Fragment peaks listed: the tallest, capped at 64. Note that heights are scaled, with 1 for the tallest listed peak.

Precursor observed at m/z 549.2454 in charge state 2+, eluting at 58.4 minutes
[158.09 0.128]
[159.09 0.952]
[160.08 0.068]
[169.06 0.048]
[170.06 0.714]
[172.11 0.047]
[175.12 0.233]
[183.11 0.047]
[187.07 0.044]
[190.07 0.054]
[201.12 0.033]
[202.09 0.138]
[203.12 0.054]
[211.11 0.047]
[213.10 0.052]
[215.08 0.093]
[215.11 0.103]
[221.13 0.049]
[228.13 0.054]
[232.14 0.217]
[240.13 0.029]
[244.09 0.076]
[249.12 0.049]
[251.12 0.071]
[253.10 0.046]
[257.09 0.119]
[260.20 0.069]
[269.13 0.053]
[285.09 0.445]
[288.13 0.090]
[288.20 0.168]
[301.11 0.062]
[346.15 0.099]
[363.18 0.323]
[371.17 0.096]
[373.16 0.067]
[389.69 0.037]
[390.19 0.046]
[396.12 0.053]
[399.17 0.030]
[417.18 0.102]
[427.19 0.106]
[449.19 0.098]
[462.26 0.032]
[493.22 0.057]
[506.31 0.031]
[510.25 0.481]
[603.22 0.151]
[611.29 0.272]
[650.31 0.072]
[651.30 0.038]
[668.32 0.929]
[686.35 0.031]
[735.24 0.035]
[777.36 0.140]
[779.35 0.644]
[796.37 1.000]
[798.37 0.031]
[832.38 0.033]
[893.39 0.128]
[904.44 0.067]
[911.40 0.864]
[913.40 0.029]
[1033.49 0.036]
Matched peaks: y1 (175.12), y2 (232.14), y3 (363.18), y4 (510.25), y5 (611.29), y6 (668.32), y7 (796.37), y8 (911.40), y1-NH3 (158.09), y2-NH3 (215.11), y3-NH3 (346.15), y4-NH3 (493.22), y6-H2O (650.31), y7-NH3 (779.35), y7-H2O 2+ (389.69), y8-H2O (893.39), int(TF-CO) (221.13), int(DQ) (244.09), int(TF) (249.12), int(DQG) (301.11), imm. W (159.09)
Sequences that fit:
1) WDQGTFMGR [very high]
Monoisotopic mass: 1096.4760 Da
Intensity explained: 64%
Neutral mass: 1096.476 Da

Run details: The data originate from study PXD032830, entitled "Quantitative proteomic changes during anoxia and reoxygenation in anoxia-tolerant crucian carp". The study asks how the proteome of the anoxia-tolerant crucian carp responds to anoxia and reoxygenation. Brain, heart and liver from fish kept in normoxia, five days of anoxia, or five days of anoxia plus one day of reoxygenation (six fish per group) were analysed by label-free proteomics. Conditions of this sample: organism: Carassius carassius. The digesting enzyme was trypsin. Instrument for these spectra: Q Exactive.